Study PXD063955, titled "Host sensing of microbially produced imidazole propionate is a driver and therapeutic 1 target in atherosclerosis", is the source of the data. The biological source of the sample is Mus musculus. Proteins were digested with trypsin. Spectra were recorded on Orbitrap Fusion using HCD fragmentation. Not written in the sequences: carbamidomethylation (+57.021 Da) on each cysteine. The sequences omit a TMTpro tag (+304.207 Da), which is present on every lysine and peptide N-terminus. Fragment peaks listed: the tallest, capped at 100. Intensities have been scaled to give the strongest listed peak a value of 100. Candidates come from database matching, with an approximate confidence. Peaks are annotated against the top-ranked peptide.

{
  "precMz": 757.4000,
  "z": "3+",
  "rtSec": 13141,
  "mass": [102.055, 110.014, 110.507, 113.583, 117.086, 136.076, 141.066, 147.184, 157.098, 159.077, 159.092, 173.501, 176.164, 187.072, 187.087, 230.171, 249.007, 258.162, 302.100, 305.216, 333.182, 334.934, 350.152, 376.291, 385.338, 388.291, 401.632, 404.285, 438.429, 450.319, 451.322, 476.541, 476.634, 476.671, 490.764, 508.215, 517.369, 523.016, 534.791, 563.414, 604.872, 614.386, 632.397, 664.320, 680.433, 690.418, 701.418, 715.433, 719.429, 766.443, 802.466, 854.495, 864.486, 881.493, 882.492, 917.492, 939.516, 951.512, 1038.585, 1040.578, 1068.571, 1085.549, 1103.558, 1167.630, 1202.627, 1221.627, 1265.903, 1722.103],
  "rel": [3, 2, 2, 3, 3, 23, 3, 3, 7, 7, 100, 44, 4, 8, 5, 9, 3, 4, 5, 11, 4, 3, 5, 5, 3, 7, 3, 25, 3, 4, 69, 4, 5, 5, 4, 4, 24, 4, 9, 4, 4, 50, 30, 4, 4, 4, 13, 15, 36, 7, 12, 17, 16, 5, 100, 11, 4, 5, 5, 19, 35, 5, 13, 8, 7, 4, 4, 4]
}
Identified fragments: 882.492 b(5), 159.092 imm W, 451.322 y(1), 614.386 y(2), 719.429 b(4), 1068.571 b(6), 632.397 b(3), 404.285 b(1), 517.369 b(2), 136.076 imm Y, 1040.578 a(6), 854.495 a(5), 864.486 b(5)-H2O, 715.433 y(3), 701.418 b(4)-H2O, 1103.558 y(7), 802.466 y(4), 305.216 intact tag, 917.492 y(5), 187.072 internal-GE, 1202.627 y(8), 159.077 internal-GE-CO, 157.098 internal-VG, 302.100 internal-GED, 350.152 internal-YW, 1085.549 y(7)-H2O, 376.291 a(1), 102.055 imm E
Best match: VLN[+0.9840]SYWVGEDSTYK
How sure: 0.99
Modifications: deamidation on N3 | Calculated mass: 2269.1764 Da | Mass error: +0.8 ppm | Explained intensity: 76% | Backbone bonds with an ion: 12 of 13 | Species: Mus musculus | Order taken from the database: G8-E9